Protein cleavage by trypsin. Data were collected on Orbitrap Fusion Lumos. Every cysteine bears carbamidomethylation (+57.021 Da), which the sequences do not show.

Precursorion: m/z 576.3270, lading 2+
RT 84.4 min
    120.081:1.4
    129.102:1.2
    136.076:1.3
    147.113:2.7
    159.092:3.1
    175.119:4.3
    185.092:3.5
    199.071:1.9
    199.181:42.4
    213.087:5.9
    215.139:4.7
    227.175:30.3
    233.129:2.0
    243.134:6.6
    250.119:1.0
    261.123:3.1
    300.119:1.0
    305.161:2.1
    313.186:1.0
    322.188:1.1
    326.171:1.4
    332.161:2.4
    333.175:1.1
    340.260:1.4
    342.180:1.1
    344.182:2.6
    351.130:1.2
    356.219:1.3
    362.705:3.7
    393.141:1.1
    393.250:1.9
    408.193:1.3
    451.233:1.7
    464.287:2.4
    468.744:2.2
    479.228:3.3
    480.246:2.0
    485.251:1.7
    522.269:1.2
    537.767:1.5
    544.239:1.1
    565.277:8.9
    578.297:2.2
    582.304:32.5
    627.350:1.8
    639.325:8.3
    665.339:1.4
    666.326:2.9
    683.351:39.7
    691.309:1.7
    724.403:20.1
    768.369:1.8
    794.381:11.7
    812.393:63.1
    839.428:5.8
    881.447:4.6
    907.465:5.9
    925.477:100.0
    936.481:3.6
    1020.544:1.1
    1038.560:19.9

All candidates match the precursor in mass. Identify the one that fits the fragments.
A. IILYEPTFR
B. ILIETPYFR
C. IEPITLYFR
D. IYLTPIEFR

Answer: B
Compare the matched b and y ions: 7 for A, 11 for B, 5 for C and 4 for D.

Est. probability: 99%
Fragment assignments: 175.119 [y1] | 322.188 [y2] | 485.251 [y3] | 582.304 [y4] | 683.351 [y5] | 342.180 [y5²⁺] | 812.393 [y6] | 925.477 [y7] | 1038.560 [y8] | 227.175 [b2] | 340.260 [b3] | 305.161 [y2-NH3] | 565.277 [y4-NH3] | 665.339 [y5-H2O] | 666.326 [y5-NH3] | 333.175 [y5-H2O²⁺] | 794.381 [y6-H2O] | 907.465 [y7-H2O] | 1020.544 [y8-H2O] | 199.181 [a2] | 215.139 [internal IE-CO] | 233.129 [internal PY-CO] | 243.134 [internal IE] | 261.123 [internal PY] | 326.171 [internal IET-H2O] | 344.182 [internal IET] | 356.219 [internal LIE] | 408.193 [internal PYF] | 120.081 [immonium F] | 136.076 [immonium Y]